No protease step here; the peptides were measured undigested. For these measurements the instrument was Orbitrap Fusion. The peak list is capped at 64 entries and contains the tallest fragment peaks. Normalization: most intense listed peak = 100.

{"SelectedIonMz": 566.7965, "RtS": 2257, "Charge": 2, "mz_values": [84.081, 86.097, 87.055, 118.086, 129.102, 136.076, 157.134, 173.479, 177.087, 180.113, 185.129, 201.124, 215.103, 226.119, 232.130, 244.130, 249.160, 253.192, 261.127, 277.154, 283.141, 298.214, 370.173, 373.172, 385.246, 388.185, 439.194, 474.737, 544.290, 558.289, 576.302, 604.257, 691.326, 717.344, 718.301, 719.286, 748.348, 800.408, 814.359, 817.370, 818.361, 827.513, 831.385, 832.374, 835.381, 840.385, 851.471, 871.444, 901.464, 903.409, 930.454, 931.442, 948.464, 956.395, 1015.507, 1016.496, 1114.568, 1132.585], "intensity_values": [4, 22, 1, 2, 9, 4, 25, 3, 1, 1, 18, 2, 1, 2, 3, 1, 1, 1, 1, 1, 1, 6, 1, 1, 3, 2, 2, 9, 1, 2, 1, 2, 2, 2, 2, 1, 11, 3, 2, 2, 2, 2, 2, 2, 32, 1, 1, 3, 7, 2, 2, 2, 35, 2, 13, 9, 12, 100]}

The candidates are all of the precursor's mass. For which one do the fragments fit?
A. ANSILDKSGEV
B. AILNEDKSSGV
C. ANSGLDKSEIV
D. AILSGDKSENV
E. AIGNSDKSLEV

Chosen: D (AILSGDKSENV). Matching b and y ions: 2 for A, 8 for B, 2 for C, 13 for D and 5 for E.

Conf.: 99%
Annotated peaks:
Imm-K-NH3 84.081
Imm-L/I 86.097
Imm-N 87.055
y_1 118.086
a_2 157.134
b_2 185.129
internal LS 201.124
y_2-NH3 215.103
y_2 232.130
internal DK 244.130
b_3 298.214
internal LSGD 373.172
b_4 385.246
internal SGDK 388.185
y_9(2+) 474.737
p-NH3(2+) 558.289
y_5 576.302
y_6 691.326
y_7 748.348
y_8-H2O 817.370
y_8-NH3 818.361
y_8 835.381
b_9 901.464
y_9-H2O 930.454
y_9-NH3 931.442
y_9 948.464
b_10 1015.507
p 1132.585